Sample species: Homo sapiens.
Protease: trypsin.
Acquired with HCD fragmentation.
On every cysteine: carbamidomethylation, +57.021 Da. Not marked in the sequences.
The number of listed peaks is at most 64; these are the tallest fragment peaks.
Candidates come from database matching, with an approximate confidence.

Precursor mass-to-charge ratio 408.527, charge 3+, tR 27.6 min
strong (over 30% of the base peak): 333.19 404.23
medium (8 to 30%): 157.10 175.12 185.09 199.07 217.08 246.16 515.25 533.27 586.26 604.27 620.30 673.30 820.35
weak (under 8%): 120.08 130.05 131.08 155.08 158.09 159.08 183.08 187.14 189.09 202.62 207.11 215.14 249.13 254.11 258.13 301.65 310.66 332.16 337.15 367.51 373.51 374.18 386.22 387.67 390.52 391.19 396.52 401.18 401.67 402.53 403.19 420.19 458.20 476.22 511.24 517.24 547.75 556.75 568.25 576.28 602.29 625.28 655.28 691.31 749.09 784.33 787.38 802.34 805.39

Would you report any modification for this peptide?
No.

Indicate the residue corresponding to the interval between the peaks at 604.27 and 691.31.
gap=87.04; residue=serine (S); residue mass=87.03

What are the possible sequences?
SPSFGGASEASAR
Assignment confidence: 99%
Also possible: none in contention

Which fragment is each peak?
120.08 [imm(F)] | 131.08 [int(AS-CO)] | 157.10 [a2] | 158.09 [y1-NH3] | 159.08 [int(AS)] | 175.12 [y1] | 185.09 [b2] | 189.09 [int(SE-CO)] | 199.07 [int(SE-H2O)] | 202.62 [y4++] | 217.08 [int(SE)] | 246.16 [y2] | 254.11 [b3-H2O] | 258.13 [y5-H2O++] | 301.65 [y6-H2O++] | 310.66 [y6++] | 332.16 [int(PSF)] | 333.19 [y3] | 386.22 [y4-H2O] | 401.18 [b4-H2O] | 402.53 [prec-H2O+++] | 403.19 [y9++] | 404.23 [y4] | 458.20 [b5-H2O] | 476.22 [b5] | 511.24 [y11-H2O++] | 517.24 [int(PSFGGA)] | 533.27 [y5] | 576.28 [a7] | 586.26 [b7-H2O] | 602.29 [y6-H2O] | 604.27 [b7] | 620.30 [y6] | 673.30 [b8-H2O] | 691.31 [b8] | 787.38 [y9-H2O] | 802.34 [b9-H2O] | 805.39 [y9] | 820.35 [b9]

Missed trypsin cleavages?
Zero.